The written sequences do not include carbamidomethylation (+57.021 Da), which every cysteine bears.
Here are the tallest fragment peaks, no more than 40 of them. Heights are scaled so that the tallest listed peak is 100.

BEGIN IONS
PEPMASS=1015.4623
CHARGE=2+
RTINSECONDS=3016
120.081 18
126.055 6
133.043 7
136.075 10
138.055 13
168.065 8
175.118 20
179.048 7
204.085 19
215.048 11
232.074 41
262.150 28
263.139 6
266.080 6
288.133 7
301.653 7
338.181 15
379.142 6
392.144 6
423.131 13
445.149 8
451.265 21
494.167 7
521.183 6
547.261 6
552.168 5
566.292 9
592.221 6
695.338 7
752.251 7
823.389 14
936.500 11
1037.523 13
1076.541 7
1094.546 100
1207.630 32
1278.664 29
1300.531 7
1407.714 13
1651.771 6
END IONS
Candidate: ACFDEEAIGTIQEDYLR [0.99]
Calculated mass: 2028.9099 Da
Mass error: +0.1 ppm
Explained intensity: 69%
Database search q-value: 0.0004
Order not shown by the fragments: A1-C2, T10-I11, Y15-L16
Assignments: immonium F at 120.08, immonium C(cam) at 133.04, immonium Y at 136.08, y1 at 175.12, b2 at 232.07, b3 at 379.14, internal FDE at 392.14, internal CFD at 423.13, y3 at 451.27, b4 at 494.17, internal FDEE at 521.18, y4 at 566.29, y5 at 695.34, b6 at 752.25, y6 at 823.39, y8 at 1037.52, y9-H2O at 1076.54, y9 at 1094.55, y10 at 1207.63, y11 at 1278.66, y12 at 1407.71, y14 at 1651.77

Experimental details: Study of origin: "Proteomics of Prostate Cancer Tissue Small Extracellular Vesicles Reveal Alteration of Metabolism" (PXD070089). The sample derives from Mus musculus. The sample: material: prostate tissue small extracellular vesicles; extract: ultracentrifugation with iodixanol density cushion. Protease used: trypsin. Peptides were fragmented with HCD and the spectra were recorded on Q Exactive HF.